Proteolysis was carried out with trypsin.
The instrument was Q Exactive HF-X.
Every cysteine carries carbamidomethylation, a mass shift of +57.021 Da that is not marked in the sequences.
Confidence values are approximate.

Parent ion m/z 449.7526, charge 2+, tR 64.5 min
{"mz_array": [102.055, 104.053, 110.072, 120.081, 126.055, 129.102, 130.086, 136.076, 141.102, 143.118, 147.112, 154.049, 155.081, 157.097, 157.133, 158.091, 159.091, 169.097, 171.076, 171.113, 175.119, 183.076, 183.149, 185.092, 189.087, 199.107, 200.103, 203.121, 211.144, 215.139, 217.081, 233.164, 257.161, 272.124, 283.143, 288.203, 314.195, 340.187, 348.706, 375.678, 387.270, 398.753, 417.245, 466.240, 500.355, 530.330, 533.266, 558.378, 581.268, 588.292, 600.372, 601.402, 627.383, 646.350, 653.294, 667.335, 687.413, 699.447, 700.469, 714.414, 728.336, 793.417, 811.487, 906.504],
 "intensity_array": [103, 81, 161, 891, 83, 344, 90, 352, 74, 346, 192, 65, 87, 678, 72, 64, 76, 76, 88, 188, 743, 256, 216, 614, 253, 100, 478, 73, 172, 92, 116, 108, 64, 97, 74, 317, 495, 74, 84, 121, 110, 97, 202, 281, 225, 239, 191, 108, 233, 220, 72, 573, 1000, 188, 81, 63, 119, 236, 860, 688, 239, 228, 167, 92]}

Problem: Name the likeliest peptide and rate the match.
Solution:
  SPSPLELR | 0.99

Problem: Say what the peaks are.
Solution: 627.383 y5, 175.119 y1, 714.414 y6, 157.097 a2, 185.092 b2, 314.195 y5++, 288.203 y2, 530.330 y4, 417.245 y3, 102.055 immonium E, 272.124 b3, 348.706 y6-H2O++, 340.187 internal PLE, 158.091 y1-NH3

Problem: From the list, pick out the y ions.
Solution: y1, y2, y3, y4, y5 and y6.

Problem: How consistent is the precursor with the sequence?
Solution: Error in ppm: -1.5 (calculated m/z 449.7533).